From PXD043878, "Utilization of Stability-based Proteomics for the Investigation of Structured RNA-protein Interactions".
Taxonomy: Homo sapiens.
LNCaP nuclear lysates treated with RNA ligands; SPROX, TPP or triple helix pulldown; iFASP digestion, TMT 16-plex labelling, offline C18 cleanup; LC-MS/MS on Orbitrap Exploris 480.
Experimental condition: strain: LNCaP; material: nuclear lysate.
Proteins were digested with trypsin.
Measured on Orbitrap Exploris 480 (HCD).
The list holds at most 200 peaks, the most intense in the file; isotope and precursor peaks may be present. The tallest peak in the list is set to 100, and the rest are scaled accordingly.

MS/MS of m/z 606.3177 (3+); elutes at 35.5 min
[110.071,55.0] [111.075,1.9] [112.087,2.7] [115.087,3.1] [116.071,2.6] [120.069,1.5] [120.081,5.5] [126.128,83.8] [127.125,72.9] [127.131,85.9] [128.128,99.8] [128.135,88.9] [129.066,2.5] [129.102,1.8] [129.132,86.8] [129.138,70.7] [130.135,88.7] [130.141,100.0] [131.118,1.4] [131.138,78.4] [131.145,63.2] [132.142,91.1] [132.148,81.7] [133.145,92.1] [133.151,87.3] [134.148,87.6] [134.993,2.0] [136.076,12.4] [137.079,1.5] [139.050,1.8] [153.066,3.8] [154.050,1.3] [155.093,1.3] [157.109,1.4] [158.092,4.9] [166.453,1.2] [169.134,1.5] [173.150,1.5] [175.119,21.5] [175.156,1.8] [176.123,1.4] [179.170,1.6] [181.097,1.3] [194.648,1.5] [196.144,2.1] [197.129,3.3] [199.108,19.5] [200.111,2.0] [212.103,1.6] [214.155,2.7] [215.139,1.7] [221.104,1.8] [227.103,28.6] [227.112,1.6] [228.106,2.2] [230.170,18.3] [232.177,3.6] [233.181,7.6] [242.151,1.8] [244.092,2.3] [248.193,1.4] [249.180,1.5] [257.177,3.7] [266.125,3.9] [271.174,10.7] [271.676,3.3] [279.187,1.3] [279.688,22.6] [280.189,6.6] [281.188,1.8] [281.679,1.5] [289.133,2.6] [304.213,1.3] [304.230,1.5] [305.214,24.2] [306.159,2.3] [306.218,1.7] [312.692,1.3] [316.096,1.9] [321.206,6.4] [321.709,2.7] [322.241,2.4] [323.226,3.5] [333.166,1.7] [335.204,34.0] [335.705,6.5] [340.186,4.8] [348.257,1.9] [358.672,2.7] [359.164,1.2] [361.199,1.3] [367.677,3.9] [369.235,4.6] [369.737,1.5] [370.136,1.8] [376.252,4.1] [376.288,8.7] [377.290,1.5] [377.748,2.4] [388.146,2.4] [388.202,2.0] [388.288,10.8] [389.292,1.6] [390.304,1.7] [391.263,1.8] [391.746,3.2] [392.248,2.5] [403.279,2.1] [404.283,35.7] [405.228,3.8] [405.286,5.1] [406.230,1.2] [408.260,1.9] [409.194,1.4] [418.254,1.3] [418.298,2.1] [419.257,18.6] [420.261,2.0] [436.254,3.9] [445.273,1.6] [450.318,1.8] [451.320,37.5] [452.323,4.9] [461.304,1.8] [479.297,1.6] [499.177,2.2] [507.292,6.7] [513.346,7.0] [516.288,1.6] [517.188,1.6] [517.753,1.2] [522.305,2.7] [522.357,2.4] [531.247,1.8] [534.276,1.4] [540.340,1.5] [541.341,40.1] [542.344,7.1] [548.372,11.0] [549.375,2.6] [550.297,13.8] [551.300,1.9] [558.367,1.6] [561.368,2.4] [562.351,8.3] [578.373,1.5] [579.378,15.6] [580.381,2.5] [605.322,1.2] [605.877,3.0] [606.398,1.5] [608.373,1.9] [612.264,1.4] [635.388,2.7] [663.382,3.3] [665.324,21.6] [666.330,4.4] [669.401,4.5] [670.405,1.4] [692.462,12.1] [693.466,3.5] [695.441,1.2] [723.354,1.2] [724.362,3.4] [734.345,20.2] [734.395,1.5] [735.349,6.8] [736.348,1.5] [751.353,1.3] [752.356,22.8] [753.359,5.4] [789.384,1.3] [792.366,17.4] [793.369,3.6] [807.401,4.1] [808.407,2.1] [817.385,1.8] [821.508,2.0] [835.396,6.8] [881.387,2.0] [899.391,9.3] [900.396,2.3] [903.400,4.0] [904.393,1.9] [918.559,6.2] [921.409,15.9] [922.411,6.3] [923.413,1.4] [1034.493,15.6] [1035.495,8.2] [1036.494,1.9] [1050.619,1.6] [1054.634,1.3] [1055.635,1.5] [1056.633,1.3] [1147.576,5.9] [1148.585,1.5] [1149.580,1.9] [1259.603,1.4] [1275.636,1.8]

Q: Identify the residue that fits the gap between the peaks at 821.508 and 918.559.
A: The step is 97.051; proline (P) has residue mass 97.053 and matches it.

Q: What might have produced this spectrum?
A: (tmtpro)-NMDSM(ox)PELQK(tmtpro)
Est. probability: 99%

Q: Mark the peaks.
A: y1 451.32, y2 579.38, y3 692.46, y4 821.51, y5 918.56, b1 419.26, b2 550.30, b3 665.32, b4 752.36, b5 899.39, y2-H2O 561.37, y2-NH3 562.35, y2-NH3++ 281.68, b4-H2O 734.35, b5-CH4SO 835.40, b5-H2O 881.39, a1 391.26, a2 522.31, a4 724.36, int PEL 340.19, intact tag 305.21, tag reporter 126.13, tag reporter 127.13, tag reporter 127.13, tag reporter 128.13, tag reporter 128.14, tag reporter 129.13, tag reporter 129.14, tag reporter 130.14, tag reporter 130.14, tag reporter 131.14, tag reporter 131.15, tag reporter 132.14, tag reporter 132.15, tag reporter 133.15, tag reporter 133.15, tag reporter 134.15, intact tag M+1 306.22, b1 M+1 420.26, y1 M+1 452.32, b2 M+1 551.30, y2 M+1 580.38, b3 M+1 666.33, y3 M+1 693.47, b4-H2O M+1 735.35, b4-H2O M+2 736.35, b4 M+1 753.36, b5 M+1 900.40

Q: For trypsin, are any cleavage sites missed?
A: Missed cleavages: none.

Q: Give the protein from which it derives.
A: Regulator of nonsense transcripts 1 (UPF1, Q92900), residues 578 to 587.

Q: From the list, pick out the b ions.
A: b1, b2, b3, b4 and b5.